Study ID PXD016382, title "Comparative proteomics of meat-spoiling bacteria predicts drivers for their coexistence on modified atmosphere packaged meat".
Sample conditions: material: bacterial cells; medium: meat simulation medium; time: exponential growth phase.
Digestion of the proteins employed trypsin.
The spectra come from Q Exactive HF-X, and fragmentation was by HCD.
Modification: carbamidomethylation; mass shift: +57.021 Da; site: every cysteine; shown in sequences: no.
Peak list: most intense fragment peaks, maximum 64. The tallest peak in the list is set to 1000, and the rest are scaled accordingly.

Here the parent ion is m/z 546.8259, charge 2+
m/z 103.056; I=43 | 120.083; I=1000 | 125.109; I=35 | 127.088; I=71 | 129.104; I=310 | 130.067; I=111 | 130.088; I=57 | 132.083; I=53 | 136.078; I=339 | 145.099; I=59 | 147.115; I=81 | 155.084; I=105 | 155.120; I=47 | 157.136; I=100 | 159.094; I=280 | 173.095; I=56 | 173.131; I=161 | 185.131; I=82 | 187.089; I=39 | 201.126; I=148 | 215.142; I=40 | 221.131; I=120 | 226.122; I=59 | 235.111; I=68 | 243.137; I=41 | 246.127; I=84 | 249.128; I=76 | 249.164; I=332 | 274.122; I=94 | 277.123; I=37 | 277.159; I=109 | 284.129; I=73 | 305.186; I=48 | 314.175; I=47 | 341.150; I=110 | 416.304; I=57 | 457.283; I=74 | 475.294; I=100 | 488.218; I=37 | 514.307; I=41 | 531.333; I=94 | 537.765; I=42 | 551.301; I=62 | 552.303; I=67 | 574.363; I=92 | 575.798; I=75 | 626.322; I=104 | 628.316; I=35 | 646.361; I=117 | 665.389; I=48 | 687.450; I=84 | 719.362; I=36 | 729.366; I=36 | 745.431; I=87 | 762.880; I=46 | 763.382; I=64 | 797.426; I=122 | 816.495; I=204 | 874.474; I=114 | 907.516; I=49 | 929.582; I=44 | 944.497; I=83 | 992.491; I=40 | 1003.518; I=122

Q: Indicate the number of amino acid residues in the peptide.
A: It has 10 residues.

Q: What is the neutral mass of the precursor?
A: In daltons, 1091.637, from (m/z − 1.00728) × 2.

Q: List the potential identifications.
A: YLELVGLGTK 0.99

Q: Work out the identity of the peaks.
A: 129.104 -> y1-H2O | 130.088 -> y1-NH3 | 136.078 -> imm(Y) | 147.115 -> y1 | 249.164 -> a2 | 277.159 -> b2 | 305.186 -> y3 | 457.283 -> y5-H2O | 475.294 -> y5 | 574.363 -> y6 | 687.450 -> y7 | 816.495 -> y8 | 929.582 -> y9

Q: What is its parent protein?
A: ABC transporter ATP-binding protein (RAK27_06600, A0AAW9JS26, Carnobacterium maltaromaticum), residues 135 to 144.

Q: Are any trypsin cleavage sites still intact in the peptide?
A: Zero missed sites.

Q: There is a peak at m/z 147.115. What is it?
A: Peak m/z 147.115 -> y1: the last residue (K), charge 1+.

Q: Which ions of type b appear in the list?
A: b2.